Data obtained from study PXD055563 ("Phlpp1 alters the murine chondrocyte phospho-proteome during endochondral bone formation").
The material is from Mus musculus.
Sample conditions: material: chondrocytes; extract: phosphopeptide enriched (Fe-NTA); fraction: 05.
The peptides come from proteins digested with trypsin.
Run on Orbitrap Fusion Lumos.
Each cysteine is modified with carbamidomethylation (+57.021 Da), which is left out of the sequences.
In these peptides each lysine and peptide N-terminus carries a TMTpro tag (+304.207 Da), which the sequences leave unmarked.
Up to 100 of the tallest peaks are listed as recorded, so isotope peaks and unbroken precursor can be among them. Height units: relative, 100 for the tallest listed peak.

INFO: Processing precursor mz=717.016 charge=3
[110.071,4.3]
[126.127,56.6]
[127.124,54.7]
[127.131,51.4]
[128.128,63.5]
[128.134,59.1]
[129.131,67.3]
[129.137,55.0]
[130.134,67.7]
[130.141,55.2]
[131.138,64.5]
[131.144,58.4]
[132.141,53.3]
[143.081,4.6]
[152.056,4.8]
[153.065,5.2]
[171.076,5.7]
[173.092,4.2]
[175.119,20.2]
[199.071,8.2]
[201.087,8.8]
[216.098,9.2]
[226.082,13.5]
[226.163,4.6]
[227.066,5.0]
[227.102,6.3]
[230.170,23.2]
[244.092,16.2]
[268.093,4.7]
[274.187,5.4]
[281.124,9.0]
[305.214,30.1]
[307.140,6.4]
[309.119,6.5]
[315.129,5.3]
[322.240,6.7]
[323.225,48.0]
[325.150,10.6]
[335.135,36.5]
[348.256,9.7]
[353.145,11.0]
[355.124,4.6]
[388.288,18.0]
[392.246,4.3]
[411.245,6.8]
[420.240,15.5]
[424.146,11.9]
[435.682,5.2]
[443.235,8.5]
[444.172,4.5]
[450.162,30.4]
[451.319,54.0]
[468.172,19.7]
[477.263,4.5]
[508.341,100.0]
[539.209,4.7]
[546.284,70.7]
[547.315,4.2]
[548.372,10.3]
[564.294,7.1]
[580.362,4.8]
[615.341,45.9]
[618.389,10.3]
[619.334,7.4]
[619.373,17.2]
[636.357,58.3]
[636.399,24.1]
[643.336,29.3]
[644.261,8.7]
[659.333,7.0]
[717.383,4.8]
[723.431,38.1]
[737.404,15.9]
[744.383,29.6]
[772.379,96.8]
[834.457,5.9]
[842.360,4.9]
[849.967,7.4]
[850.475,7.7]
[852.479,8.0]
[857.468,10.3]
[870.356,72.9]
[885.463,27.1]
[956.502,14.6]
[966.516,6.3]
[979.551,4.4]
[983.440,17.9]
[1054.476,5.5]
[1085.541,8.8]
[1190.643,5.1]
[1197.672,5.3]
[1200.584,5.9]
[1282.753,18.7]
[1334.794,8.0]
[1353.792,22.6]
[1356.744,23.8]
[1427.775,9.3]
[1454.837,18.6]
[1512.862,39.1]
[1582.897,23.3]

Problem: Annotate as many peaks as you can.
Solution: tag reporter = 126.13, tag reporter = 127.12, tag reporter = 127.13, tag reporter = 128.13, tag reporter = 128.13, tag reporter = 129.13, tag reporter = 129.14, tag reporter = 130.13, tag reporter = 130.14, tag reporter = 131.14, tag reporter = 131.14, tag reporter = 132.14, int AE-28 = 173.09, int AE = 201.09, int SQ = 216.10, int EN-18 = 226.08, y1^2+ = 226.16, int PE = 227.10, int EN = 244.09, tag ion = 305.21, int AEN = 315.13, a1 = 392.25, b1 = 420.24, int AENE = 444.17, y1 = 451.32, b2 = 477.26, y2 = 508.34, b3-98 = 546.28, y3-18 = 618.39, y3-17 = 619.37, y3 = 636.40, b4-98 = 643.34, b3 = 644.26, y4 = 723.43, y11-18^2+ = 744.38, b5-98 = 772.38, y5-18 = 834.46, a5 = 842.36, y5 = 852.48, b5 = 870.36, b6-98 = 885.46, b7-98 = 956.50, y6 = 966.52, b6 = 983.44, b7 = 1054.48, b8-98 = 1085.54

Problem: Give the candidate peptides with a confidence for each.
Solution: DGS[Phospho]PELAENESQGK, 99%

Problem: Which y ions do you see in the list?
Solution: y1, y2, y3, y4, y5 and y6.

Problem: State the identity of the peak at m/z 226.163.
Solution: The peak at m/z 226.163 is assigned to y1^2+, which represents the last residue (K), charge 2+.